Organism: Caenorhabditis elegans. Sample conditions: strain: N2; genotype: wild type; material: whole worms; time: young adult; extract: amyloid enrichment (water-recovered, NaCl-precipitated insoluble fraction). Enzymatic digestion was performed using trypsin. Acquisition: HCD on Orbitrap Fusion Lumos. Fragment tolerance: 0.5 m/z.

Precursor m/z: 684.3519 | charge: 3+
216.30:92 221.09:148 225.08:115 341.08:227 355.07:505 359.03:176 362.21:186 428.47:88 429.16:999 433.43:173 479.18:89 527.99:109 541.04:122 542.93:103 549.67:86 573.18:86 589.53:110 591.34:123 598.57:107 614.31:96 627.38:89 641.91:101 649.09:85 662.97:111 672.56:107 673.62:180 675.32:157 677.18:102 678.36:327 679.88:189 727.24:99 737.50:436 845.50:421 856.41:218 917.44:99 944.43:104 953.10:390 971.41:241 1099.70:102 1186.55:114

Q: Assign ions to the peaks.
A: 362.21 is y3 +SKK; 737.50 is y6 +PYD; 541.04 is y9^2 +QSK; 662.97 is y11^2 +ED; 614.31 is b5; 727.24 is b6 +L; 856.41 is b7 +E; 429.16 is b7^2; 971.41 is b8 +D; 1186.55 is b10 +QS; 845.50 is b14^2; 953.10 is b16^2 +SK; 598.57 is y10^2 or y15^3; 944.43 is b16-NH3^2 or b16-H2O^2; 678.36 is prec-H2O^3

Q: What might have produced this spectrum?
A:
1) TREQVLEDQSKPYDSKK: 0.99

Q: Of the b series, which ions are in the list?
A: b5, b6, b7, b8, b10, b14 and b16.

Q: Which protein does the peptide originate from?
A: Myosin-4 (unc-54, P02566), residues 15 to 31.

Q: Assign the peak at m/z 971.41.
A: The peak at m/z 971.41 is b8: the first 8 residues (TREQVLED), charge 1+.

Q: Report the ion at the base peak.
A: m/z 429.16 is labelled b7^2, which refers to the first 7 residues (TREQVLE), charge 2+.